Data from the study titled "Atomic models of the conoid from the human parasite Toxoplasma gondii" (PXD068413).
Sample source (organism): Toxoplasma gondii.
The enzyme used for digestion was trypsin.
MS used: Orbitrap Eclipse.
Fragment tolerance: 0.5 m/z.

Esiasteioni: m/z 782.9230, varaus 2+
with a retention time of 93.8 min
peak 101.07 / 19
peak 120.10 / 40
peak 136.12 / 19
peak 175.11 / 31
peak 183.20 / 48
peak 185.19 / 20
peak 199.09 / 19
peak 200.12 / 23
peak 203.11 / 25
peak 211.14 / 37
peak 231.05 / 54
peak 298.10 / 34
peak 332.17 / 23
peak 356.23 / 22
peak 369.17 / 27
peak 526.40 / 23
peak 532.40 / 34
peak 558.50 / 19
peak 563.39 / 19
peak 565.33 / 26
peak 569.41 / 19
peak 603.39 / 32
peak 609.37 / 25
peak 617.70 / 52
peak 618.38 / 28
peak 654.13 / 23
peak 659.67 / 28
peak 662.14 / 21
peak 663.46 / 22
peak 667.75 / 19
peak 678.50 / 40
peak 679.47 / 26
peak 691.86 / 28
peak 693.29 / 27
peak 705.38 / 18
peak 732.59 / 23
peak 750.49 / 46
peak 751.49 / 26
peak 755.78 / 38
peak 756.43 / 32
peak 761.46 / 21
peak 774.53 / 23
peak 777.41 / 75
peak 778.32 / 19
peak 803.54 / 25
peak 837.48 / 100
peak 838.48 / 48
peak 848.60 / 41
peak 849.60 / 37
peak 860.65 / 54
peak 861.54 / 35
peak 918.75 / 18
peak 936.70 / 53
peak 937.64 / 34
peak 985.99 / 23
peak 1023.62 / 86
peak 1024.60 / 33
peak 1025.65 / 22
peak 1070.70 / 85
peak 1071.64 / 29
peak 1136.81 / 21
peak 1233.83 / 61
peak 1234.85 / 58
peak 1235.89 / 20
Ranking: {"TETPLSVSFAPFLR": "99%"}
Formula: C73H113N17O21
Mass error: +1.1 ppm
Backbone bonds with an ion: 10 of 13
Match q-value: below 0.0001
Protein: Uncharacterized protein (TGME49_284645, S8F522)
Position in protein: 1779-1792
Taxon: Toxoplasma gondii
Neutral mass: 1563.831 Da
Labelled peaks:
| m/z | ion |
|---|---|
| 120.10 | F immonium |
| 175.11 | y1 |
| 203.11 | a2 |
| 231.05 | b2 |
| 332.17 | b3 |
| 532.40 | y4 |
| 603.39 | y5 |
| 617.70 | y11(2+) |
| 750.49 | y6 |
| 751.49 | y6 13C |
| 837.48 | y7 |
| 838.48 | y7 13C |
| 936.70 | y8 |
| 937.64 | y8 13C |
| 1023.62 | y9 |
| 1024.60 | y9 13C |
| 1136.81 | y10 |
| 1233.83 | y11 |
| 1234.85 | y11 13C |